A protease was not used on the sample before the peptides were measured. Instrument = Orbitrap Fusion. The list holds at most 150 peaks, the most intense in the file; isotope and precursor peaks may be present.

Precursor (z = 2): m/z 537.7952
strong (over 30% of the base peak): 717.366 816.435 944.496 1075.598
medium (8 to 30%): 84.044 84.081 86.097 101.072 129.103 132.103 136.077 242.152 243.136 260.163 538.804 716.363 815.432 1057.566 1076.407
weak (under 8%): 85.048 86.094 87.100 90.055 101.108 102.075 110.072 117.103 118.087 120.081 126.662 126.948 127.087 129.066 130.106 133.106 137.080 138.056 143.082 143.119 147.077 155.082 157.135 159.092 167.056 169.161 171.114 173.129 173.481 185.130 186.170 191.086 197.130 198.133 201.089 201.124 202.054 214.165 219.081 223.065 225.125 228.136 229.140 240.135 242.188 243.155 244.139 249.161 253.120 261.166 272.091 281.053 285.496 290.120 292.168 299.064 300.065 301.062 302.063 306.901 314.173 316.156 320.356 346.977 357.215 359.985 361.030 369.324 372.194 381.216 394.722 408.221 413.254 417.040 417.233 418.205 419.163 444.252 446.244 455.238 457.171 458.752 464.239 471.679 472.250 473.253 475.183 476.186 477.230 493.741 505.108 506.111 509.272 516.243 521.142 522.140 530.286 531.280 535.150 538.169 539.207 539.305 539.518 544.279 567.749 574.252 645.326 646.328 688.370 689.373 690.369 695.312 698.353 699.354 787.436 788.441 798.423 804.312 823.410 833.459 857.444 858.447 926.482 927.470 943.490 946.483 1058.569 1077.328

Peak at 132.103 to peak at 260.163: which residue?
The peaks are 128.060 apart, matching glutamine (Q) with residue mass 128.059.

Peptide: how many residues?
Residues: 11.

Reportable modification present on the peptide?
Negative.

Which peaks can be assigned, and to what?
y1 = 132.103 | y2 = 260.163 | y10 = 946.483 | b2 = 242.188 | b3 = 357.215 | b4 = 444.252 | b5 = 531.280 | b7 = 645.326 | b8 = 716.363 | b9 = 815.432 | b9 2+ = 408.221 | b10 = 943.490 | b10 2+ = 472.250 | y2-H2O = 242.152 | y2-NH3 = 243.136 | b8-H2O = 698.353 | a1 = 101.108 | a8 = 688.370 | a9 = 787.436 | Q-NH3 immonium = 84.044 | K-NH3 immonium = 84.081 | L/I immonium = 86.097 | Q immonium = 101.072 | Q-NH3 immonium iso1 = 85.048 | L/I immonium iso1 = 87.100 | Q immonium iso1 = 102.075 | y1 iso1 = 133.106 | y2-H2O iso1 = 243.155 | y2-NH3 iso1 = 244.139 | y2 iso1 = 261.166 | a8 iso1 = 689.373

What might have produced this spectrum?
KLDSSGGAVQL (prob. 0.99)